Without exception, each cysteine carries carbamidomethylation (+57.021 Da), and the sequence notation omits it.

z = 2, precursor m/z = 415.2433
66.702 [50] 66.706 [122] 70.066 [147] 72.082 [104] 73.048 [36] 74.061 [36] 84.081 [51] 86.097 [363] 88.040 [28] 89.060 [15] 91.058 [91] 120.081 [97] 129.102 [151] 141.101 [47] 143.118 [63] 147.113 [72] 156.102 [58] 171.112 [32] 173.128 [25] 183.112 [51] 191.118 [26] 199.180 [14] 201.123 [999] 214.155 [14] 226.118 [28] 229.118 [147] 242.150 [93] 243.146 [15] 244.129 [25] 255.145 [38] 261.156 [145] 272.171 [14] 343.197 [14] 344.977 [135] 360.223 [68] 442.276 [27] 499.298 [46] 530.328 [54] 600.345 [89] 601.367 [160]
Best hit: DIAGIVNK
Match confidence: 0.99
Chemical formula: C36H64N10O12 | Calculated monoisotopic mass: 828.4705 Da | Matched intensity: 68% | Source protein: Phosphoribosylformylglycinamidine synthase subunit PurQ (purQ, Q9A5F3) | Organism: Caulobacter vibrioides | Measured neutral mass: 828.472 Da | Residues whose order the peaks leave open: D1-I2, G4-I5
Explained peaks: imm(V) at 72.082, imm(K-NH3) at 84.081, imm(L/I) at 86.097, a1 at 88.040, y1-H2O at 129.102, GI-CO internal at 143.118, y1 at 147.113, GI internal at 171.112, a2 at 201.123, b2 at 229.118, IAG internal at 242.150, y2-H2O at 243.146, y2-NH3 at 244.129, y2 at 261.156, y3-NH3 at 343.197, y3 at 360.223, y5 at 530.328, y6 at 601.367

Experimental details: Species of origin: Caulobacter vibrioides. Sample conditions: strain: NA1000 derivative; material: cells; extract: anti-FLAG co-immunoprecipitation after formaldehyde crosslinking. Cleavage enzyme: trypsin. Acquired on Q Exactive Plus with HCD.